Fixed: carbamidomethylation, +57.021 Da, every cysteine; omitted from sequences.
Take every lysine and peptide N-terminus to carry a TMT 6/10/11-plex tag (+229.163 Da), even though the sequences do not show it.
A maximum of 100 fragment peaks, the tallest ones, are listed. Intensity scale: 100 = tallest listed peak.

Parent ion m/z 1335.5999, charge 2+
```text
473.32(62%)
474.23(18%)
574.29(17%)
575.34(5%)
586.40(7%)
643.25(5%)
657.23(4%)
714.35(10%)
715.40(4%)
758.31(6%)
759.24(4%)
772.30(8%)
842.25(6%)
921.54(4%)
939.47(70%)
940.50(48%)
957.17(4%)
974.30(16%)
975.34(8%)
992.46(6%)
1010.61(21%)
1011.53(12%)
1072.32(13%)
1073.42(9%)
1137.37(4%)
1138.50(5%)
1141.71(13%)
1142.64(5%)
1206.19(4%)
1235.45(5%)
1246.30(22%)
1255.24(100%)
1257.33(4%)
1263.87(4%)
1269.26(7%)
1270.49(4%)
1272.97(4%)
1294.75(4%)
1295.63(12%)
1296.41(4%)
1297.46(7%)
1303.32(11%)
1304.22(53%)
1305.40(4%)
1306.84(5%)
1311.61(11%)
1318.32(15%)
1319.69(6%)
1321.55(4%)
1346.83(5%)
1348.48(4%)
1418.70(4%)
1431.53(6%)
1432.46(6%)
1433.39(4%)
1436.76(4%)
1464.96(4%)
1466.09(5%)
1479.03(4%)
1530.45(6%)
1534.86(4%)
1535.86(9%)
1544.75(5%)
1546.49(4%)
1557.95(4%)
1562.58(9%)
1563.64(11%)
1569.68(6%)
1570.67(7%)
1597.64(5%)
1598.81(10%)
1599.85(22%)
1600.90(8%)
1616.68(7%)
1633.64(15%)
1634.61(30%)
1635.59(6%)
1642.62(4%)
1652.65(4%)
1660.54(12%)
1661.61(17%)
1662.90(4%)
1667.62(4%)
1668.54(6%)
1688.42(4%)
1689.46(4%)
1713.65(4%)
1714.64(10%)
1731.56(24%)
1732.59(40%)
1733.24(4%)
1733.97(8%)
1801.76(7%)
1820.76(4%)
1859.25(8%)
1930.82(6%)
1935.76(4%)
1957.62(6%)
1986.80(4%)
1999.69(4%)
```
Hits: {"DNDS[Phospho]ESDYM[Oxidation]FMAPGAGAIPK": "65%", "DNDSES[Phospho]DYM[Oxidation]FMAPGAGAIPK": "35%"}
The site of the modification is ambiguous.
From protein: Insulin receptor substrate 4 (IRS4, O14654)
Residues: 772-791
Fragment assignments (top candidate): {"y8": 939.47, "y2": 473.32, "y8 isotope": 940.50, "b12": 1731.56, "y9": 1010.61, "y2 isotope": 474.23, "b3": 574.29, "b7-H3PO4": 974.30, "b12-H3PO4": 1633.64, "b7": 1072.32, "y10": 1141.71, "y9 isotope": 1011.53, "b11": 1660.54, "y13": 1598.81, "b12-NH3": 1714.64, "y5": 714.35, "b7 isotope": 1073.42, "b11-H3PO4": 1562.58, "b5-H3PO4": 772.30, "b7-H3PO4 isotope": 975.34, "y3": 586.40, "a5": 842.25, "b10-H3PO4": 1431.53, "b10-H3PO4 isotope": 1432.46, "b8": 1235.45, "b3 isotope": 575.34, "b4-H3PO4": 643.25, "y10 isotope": 1142.64, "y5 isotope": 715.40, "y8-H2O": 921.54, "b8-H3PO4": 1137.37, "b17-H3PO4": 1986.80, "b11-H2O": 1642.62, "b12-H2O": 1713.65, "y12-NH3": 1418.70}

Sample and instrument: Sample origin: Homo sapiens. Conditions of this sample: strain: HEK293T; material: cells; extract: phosphopeptide enrichment (Fe-NTA); fraction: 5. Digested with trypsin. How were the spectra acquired? On Orbitrap Fusion Lumos, using CID. Fragment masses are of low resolution, good to about 0.5 m/z.